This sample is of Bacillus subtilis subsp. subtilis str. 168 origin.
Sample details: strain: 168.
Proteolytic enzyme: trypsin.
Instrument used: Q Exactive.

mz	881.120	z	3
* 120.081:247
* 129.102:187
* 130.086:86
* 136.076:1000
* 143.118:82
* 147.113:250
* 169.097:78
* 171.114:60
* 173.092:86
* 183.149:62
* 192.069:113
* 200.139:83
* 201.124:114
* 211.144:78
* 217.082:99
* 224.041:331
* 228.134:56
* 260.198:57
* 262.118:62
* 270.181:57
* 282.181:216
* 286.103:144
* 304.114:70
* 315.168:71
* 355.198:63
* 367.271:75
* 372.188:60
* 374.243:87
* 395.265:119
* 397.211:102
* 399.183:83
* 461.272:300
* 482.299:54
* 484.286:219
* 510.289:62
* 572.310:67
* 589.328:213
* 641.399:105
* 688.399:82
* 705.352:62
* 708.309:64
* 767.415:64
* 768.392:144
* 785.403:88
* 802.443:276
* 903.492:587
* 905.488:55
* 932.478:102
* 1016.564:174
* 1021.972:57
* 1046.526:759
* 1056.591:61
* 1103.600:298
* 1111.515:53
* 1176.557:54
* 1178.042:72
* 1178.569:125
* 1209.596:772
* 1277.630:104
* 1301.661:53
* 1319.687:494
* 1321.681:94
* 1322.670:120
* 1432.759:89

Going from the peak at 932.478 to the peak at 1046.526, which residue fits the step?
Taking the difference yields 114.048, in agreement with asparagine (N), residue mass 114.043.

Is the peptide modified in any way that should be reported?
The answer is no.

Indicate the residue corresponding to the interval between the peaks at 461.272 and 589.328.
Difference 128.056, in line with glutamine (Q) (residue mass 128.059).

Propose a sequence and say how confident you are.
KGQAVAETFNYISESLTNVQSNLK - confident, 99%

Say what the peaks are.
immonium Y	136.076
b11	1209.596
b10	1046.526
y8	903.492
y12	1319.687
y4	461.272
y10	1103.600
y7	802.443
y1	147.113
immonium F	120.081
b5	484.286
y5	589.328
y1-H2O	129.102
y9	1016.564
internal-SES-H2O	286.103
b8-NH3	768.392
b12	1322.670
internal-IS	201.124
b9	932.478
internal-SE	217.082
y13	1432.759
b8	785.403
y3	374.243
y1-NH3	130.086
internal-VQ-CO	200.139
internal-AV-CO	143.118
y6	688.399
b2-NH3	169.097
internal-TNV	315.168
internal-SES	304.114
y5-NH3	572.310
b8-H2O	767.415
internal-FN	262.118
b13++	705.352
internal-AV	171.114
y2	260.198
internal-VQ	228.134
y12-H2O	1301.661

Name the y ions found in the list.
y1, y2, y3, y4, y5, y6, y7, y8, y9, y10, y12 and y13.

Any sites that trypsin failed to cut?
After K1; 1 in total.